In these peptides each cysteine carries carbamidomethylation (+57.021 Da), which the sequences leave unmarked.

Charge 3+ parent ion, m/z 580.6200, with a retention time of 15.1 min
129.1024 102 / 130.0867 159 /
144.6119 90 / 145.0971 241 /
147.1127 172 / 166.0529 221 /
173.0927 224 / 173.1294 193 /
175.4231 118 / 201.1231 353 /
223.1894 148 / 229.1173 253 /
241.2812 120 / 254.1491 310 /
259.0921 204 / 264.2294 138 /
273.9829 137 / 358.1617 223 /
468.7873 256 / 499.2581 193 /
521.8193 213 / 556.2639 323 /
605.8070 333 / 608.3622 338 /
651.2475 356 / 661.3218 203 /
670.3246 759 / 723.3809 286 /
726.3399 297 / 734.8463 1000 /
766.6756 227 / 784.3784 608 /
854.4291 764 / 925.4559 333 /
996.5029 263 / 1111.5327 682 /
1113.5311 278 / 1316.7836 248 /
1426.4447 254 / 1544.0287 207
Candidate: ATVEEVDAAMN(deam)ARPHK
Estimated confidence: 0.99
PTMs: deamidation on N11; Formula: C72H118N22O26S; Mass error: +4.2 ppm; Matched intensity: 68%; Precursor neutral mass: 1738.838 Da; Residues the ladder does not order: A1-T2, A12-H15
Peak assignments:
- 147.1127: y_1
- 608.3622: y_5
- 723.3809: y_6
- 854.4291: y_7
- 996.5029: y_9
- 1111.5327: y_10
- 556.2639: y_10(2+)
- 605.8070: y_11(2+)
- 670.3246: y_12(2+)
- 734.8463: y_13(2+)
- 784.3784: y_14(2+)
- 173.0927: b_2
- 129.1024: y_1-H2O
- 130.0867: y_1-NH3
- 661.3218: y_12-H2O(2+)
- 254.1491: b_3-H2O
- 145.0971: a_2
- 173.1294: internal TV-CO
- 201.1231: internal TV
- 229.1173: internal VE
- 259.0921: internal EE
- 358.1617: internal VEE

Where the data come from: Taxonomy: Homo sapiens. Sample details: run type: fraction series; strain: HEK293; material: cells; fraction: 11. Fragment ions were generated by HCD.